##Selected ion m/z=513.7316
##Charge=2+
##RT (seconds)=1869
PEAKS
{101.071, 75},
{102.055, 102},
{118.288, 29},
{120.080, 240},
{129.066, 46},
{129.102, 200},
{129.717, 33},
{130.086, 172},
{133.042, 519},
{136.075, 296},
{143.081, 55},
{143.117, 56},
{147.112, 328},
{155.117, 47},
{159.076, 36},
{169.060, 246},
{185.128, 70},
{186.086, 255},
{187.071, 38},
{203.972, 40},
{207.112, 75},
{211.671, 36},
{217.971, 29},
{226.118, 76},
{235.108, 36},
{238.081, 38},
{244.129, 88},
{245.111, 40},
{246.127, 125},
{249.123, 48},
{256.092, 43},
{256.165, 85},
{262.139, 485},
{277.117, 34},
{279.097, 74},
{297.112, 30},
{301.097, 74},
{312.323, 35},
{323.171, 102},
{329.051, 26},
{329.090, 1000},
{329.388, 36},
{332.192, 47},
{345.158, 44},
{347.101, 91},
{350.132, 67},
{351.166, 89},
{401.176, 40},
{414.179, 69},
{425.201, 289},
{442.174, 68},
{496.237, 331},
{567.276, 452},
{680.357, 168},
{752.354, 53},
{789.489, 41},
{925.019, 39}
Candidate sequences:
  EGC[Carbamidomethyl]LAAYDK, confident
PTMs: carbamidomethylation on C3
Monoisotopic mass: 1025.4488 Da
Precursor error: -0.1 ppm
Bonds covered: 7 of 8
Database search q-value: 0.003
Protein: Dihydrolipoyl dehydrogenase (DASC09_015950, A0AAV5QH61)
Location: 482-490
Neutral mass: 1025.449 Da
Fragment ions: a1+ 102.055; y1-H2O+ 129.102; y1-NH3+ 130.086; imm C(cam) 133.042; imm Y 136.075; internal-AA 143.081; y1+ 147.112; a2+ 159.076; b2-H2O+ 169.060; internal-LA 185.128; b2+ 187.071; internal-AY-CO 207.112; internal-AY 235.108; y2-H2O+ 244.129; y2-NH3+ 245.111; internal-LAA 256.165; y2+ 262.139; internal-YD 279.097; b3-H2O+ 329.090; internal-C[Carbamidomethyl]LA 345.158; b3+ 347.101; internal-AYD 350.132; y3+ 425.201; b4-H2O+ 442.174; y4+ 496.237; y5+ 567.276; y6+ 680.357

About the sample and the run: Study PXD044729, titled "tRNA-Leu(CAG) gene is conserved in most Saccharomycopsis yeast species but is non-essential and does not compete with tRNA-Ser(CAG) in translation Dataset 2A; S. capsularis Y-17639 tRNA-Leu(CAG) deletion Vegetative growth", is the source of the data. Sample: Saccharomycopsis capsularis. Recorded for this sample: strain: NRRL Y-17639; genotype: tRNA-Leu(CAG) deletion; material: cells; medium: YPD agar; time: 3 days vegetative growth. Proteins were subjected to digestion with trypsin. Note that the data were acquired on Q Exactive with HCD fragmentation.